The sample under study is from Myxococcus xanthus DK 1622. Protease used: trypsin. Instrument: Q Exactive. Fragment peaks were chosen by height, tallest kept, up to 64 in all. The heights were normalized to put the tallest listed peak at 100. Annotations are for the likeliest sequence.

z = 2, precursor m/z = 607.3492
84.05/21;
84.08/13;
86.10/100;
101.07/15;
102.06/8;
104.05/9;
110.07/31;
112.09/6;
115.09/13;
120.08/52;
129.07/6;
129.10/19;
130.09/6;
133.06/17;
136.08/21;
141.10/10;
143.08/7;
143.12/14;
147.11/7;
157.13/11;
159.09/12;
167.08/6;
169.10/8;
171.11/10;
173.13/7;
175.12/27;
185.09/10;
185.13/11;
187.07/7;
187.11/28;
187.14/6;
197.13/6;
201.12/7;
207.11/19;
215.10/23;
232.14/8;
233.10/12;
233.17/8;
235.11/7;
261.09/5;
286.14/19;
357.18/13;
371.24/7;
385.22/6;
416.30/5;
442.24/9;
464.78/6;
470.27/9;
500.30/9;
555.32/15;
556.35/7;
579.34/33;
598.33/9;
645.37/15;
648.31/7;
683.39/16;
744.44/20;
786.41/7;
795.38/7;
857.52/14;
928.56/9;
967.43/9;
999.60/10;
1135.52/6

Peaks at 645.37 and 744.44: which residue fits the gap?
Observed 99.07, residue mass 99.07, matched to valine (V).

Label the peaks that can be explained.
86.10 [immonium L/I], 187.11 [a2], 175.12 [y1], 215.10 [b2], 744.44 [y6], 286.14 [b3], 645.37 [y5], 857.52 [y7], 84.08 [immonium K-NH3], 357.18 [b4], 999.60 [y9], 928.56 [y8], 500.30 [y9++], 112.09 [immonium R-NH3], 464.78 [y8++], 416.30 [y3]

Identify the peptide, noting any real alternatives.
DVAALVNDLKR
Confidence: high
Runners-up: none
Probable second peptide in the scan: RLDGLQPAGDFTWEGR, charge 3, m/z 606.64; its peaks: 232.14 [y2], 385.22 [b3], 442.24 [b4], 555.32 [b5], 648.31 [y5], 795.38 [y6], 967.43 [y8], 1135.52 [y10]